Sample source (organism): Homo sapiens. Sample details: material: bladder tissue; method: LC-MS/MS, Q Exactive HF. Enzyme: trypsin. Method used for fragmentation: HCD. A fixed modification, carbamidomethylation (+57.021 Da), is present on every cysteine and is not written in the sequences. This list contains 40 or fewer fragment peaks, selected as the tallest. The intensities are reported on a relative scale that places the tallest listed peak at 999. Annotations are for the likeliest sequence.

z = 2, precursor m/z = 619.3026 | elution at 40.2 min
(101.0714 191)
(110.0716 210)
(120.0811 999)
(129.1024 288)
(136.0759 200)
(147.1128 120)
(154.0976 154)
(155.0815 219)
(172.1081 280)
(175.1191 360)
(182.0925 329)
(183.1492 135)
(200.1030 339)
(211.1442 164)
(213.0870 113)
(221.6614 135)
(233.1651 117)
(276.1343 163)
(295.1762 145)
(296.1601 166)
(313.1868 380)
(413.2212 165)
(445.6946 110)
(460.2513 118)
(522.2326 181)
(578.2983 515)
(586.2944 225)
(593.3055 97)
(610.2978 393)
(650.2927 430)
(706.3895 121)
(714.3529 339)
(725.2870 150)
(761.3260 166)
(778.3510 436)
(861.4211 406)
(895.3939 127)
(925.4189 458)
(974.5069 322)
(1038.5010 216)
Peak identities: 101.0714 a(1); 120.0811 imm F; 172.1081 a(2); 175.1191 y(1); 182.0925 b(2)-H2O; 200.1030 b(2); 276.1343 internal-FQ; 295.1762 b(3)-H2O; 296.1601 b(3)-NH3; 313.1868 b(3); 460.2513 b(4); 522.2326 y(4); 586.2944 y(5)-CH4SO; 610.2978 precursor-H2O++; 650.2927 y(5); 714.3529 y(6)-CH4SO; 761.3260 y(6)-NH3; 778.3510 y(6); 861.4211 y(7)-CH4SO; 925.4189 y(7); 974.5069 y(8)-CH4SO; 1038.5010 y(8)
Top candidate: QALFQQEM[Oxidation]AR
Certainty: almost certain
PTMs: oxidation on M8
Error: -1.2 ppm
Matched intensity: 69%
Backbone bonds with an ion: 6 of 9
Protein match: Transmembrane prolyl 4-hydroxylase (P4HTM, Q9NXG6)
Residues: 467-476
Observed mass: 1236.591 Da